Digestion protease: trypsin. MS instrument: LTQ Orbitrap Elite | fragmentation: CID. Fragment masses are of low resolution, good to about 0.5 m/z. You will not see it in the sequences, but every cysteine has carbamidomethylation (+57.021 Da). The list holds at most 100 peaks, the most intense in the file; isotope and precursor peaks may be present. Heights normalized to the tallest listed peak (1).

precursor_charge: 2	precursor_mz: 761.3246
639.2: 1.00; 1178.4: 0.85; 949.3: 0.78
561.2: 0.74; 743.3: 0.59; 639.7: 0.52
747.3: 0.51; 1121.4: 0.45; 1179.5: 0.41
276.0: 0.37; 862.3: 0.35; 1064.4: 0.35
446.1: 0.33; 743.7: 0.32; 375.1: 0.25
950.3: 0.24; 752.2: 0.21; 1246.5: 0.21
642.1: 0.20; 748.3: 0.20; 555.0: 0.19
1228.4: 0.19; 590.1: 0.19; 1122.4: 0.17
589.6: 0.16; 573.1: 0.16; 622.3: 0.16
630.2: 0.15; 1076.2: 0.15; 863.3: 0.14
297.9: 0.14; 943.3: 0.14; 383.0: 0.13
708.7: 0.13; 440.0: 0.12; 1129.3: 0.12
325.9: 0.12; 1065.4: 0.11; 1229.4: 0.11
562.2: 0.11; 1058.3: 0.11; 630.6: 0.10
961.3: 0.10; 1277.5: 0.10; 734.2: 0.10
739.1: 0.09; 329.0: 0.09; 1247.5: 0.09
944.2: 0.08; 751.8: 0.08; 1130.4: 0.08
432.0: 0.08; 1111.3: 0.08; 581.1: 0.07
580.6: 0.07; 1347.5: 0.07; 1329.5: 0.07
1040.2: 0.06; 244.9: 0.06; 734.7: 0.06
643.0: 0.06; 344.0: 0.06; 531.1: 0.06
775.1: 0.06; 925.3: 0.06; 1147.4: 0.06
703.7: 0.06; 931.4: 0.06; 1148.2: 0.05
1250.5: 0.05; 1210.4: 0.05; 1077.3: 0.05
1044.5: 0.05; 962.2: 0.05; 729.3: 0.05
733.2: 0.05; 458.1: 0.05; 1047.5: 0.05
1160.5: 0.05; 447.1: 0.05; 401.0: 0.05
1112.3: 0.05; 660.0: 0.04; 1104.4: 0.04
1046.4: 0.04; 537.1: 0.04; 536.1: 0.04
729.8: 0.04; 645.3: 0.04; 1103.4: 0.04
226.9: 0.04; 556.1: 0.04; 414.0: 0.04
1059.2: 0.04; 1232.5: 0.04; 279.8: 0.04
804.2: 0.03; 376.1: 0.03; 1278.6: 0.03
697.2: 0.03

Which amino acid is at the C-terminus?
Residue: arginine (R).

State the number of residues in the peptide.
The peptide has 14 residues.

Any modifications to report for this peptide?
No modifications to list.

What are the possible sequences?
EDVGGDSDWDAVTR
Assignment confidence: very high

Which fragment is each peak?
226.9 is b2-H2O, 244.9 is b2, 276.0 is y2, 344.0 is b3, 375.1 is y3, 376.1 is y3 M+1, 383.0 is b4-H2O, 401.0 is b4, 440.0 is b5-H2O, 446.1 is y4, 447.1 is y4 M+1, 458.1 is b5, 555.0 is b6-H2O, 556.1 is b6-H2O M+1, 561.2 is y5, 562.2 is y5 M+1, 573.1 is b6, 590.1 is y11 2+, 630.2 is y12-H2O 2+, 639.2 is y12 2+, 642.1 is b7-H2O, 643.0 is b7-H2O M+1, 729.3 is y6-H2O, 747.3 is y6, 748.3 is y6 M+1, 752.2 is p-H2O 2+, 775.1 is b8, 862.3 is y7, 863.3 is y7 M+1, 931.4 is y8-H2O, 943.3 is b9-H2O, 944.2 is b9-H2O M+1, 949.3 is y8, 950.3 is y8 M+1, 961.3 is b9, 962.2 is b9 M+1, 1046.4 is y9-H2O, 1058.3 is b10-H2O, 1059.2 is b10-H2O M+1, 1064.4 is y9, 1065.4 is y9 M+1, 1076.2 is b10, 1077.3 is b10 M+1, 1103.4 is y10-H2O, 1104.4 is y10-NH3, 1121.4 is y10, 1122.4 is y10 M+1, 1129.3 is b11-H2O, 1130.4 is b11-H2O M+1, 1147.4 is b11, 1148.2 is b11 M+1, 1160.5 is y11-H2O, 1178.4 is y11, 1179.5 is y11 M+1, 1228.4 is b12-H2O, 1229.4 is b12-H2O M+1, 1246.5 is b12, 1247.5 is b12 M+1, 1277.5 is y12, 1278.6 is y12 M+1, 1329.5 is b13-H2O, 1347.5 is b13

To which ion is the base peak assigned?
The annotation at m/z 639.2 is y12 2+, which stands for the last 12 residues (VGGDSDWDAVTR), charge 2+.

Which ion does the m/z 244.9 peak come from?
m/z 244.9 = b2; the first 2 residues (ED), charge 1+.